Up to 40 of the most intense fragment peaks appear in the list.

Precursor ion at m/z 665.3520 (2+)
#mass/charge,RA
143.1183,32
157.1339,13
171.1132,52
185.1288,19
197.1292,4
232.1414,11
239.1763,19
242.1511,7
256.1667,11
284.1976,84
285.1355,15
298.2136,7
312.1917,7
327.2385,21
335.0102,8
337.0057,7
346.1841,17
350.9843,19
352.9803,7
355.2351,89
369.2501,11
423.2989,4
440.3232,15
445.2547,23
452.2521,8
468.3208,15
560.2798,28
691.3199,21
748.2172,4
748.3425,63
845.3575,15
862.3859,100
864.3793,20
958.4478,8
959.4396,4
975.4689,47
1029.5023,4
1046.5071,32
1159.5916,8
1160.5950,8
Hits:
1. AVLAINGMDVNGR 99%
Elemental formula: C55H96N18O18S
Cleavages seen: 10 of 12
Precursor neutral mass: 1328.689 Da
Peak identities:
mz,ion
143.1183,a2+
157.1339,int. LA-CO
171.1132,b2+
185.1288,int. LA
232.1414,y2+
284.1976,b3+
298.2136,int. LAI
327.2385,a4+
346.1841,y3+
355.2351,b4+
440.3232,a5+
445.2547,y4+
468.3208,b5+
560.2798,y5+
691.3199,y6+
748.3425,y7+
845.3575,y8-NH3+
862.3859,y8+
958.4478,y9-NH3+
975.4689,y9+
1046.5071,y10+
1159.5916,y11+
1160.5950,y11+ iso1

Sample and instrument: Species: Homo sapiens. Fragmentation technique: HCD.